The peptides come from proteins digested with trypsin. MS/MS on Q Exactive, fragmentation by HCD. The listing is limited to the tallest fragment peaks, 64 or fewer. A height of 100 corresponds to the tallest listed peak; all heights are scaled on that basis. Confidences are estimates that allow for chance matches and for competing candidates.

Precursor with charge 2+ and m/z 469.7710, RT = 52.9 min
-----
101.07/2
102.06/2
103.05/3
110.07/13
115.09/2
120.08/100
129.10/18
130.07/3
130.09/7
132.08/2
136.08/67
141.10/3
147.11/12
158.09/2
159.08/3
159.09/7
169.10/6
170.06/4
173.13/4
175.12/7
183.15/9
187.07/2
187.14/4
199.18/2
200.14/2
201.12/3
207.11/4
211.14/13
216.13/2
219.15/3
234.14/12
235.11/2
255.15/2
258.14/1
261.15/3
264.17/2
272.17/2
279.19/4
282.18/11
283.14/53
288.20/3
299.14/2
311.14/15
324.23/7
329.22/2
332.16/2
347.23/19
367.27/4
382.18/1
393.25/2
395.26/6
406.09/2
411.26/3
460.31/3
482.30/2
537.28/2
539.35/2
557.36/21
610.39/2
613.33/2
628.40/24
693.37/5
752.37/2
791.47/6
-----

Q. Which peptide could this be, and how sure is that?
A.
1) FYAPILSK	near certain, 99%

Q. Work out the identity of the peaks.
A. y1 at 147.11, y2 at 234.14, y3 at 347.23, y4 at 460.31, y5 at 557.36, y5 2+ at 279.19, y6 at 628.40, y7 at 791.47, b2 at 311.14, b3 at 382.18, y1-H2O at 129.10, y1-NH3 at 130.09, y2-H2O at 216.13, y3-H2O at 329.22, y5-H2O at 539.35, y6-H2O at 610.39, a2 at 283.14, AP-CO internal at 141.10, AP internal at 169.10, LS-CO internal at 173.13, PI-CO internal at 183.15, LS internal at 201.12, YA-CO internal at 207.11, PI internal at 211.14, YA internal at 235.11, API internal at 282.18, PIL internal at 324.23, YAP internal at 332.16, APIL internal at 395.26, PILS internal at 411.26, Imm-F at 120.08, Imm-Y at 136.08

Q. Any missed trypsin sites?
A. None were missed.